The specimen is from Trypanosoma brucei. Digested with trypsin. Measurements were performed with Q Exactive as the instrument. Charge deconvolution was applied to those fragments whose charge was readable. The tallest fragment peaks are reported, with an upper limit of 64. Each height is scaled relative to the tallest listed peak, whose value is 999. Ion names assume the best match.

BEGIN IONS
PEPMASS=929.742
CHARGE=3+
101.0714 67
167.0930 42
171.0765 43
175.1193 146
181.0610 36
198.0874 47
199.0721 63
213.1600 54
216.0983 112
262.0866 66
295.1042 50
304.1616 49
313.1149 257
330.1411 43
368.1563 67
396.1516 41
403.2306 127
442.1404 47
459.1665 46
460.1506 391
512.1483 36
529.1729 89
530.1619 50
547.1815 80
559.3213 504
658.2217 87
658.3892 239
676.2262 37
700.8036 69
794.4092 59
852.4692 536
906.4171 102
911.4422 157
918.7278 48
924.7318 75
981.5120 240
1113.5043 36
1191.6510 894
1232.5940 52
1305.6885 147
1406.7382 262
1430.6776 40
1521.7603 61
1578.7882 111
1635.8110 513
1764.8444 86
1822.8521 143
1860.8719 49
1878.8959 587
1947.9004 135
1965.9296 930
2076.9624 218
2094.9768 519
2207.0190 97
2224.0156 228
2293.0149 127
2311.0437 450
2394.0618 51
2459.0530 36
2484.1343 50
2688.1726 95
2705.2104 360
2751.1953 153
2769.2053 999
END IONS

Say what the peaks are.
y19: 1965.9296
y10: 1191.6510
y18: 1878.8959
y7: 852.4692
y20: 2094.9768
y15: 1635.8110
y5: 559.3213
y22: 2311.0437
b4-NH3: 460.1506
y12: 1406.7382
b3-NH3: 313.1149
y8: 981.5120
y6: 658.3892
y21: 2224.0156
y20-H2O: 2076.9624
y17++: 911.4422
y11: 1305.6885
y1: 175.1193
y3: 403.2306
b2: 216.0983
y14: 1578.7882
y16: 1764.8444
b5-NH3: 547.1815
a1: 101.0714
internal NM[+15.9949]: 262.0866
b2-NH3: 199.0721
y13: 1521.7603
y2: 304.1616
y18-H2O: 1860.8719
b2-H2O: 198.0874
b4-H2O: 459.1665
b3: 330.1411
b6-NH3: 676.2262

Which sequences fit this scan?
QSNM[+15.9949]SEESGGEGGDTNPLEH[+57.0215]VGVVER (prob. 0.90)

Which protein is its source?
Sodium stibogluconate resistance protein (Tb07.27E10.660, Q57ZF5), residues 168 to 193.

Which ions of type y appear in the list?
y1, y2, y3, y5, y6, y7, y8, y10, y11, y12, y13, y14, y15, y16, y17, y18, y19, y20, y21 and y22.